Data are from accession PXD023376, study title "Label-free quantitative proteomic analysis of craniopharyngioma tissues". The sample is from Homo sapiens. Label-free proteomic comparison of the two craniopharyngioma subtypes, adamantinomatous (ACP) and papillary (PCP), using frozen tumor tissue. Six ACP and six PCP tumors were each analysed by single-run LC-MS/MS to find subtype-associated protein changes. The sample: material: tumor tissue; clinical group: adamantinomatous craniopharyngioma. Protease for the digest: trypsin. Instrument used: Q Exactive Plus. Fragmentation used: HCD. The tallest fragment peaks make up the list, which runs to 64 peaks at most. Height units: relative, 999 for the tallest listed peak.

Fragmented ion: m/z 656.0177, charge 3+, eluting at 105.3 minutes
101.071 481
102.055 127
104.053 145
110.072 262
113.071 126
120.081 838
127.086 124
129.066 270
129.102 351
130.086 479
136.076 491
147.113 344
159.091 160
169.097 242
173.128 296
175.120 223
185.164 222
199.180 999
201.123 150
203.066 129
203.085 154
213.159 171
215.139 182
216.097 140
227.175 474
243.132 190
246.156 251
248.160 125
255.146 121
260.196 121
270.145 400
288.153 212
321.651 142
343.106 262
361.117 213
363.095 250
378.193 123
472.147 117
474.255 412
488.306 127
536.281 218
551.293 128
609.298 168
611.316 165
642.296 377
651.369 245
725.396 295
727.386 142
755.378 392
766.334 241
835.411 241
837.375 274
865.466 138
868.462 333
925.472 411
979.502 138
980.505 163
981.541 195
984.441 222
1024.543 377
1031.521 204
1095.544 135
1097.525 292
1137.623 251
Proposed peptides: unassigned
Measured neutral mass: 1965.031 Da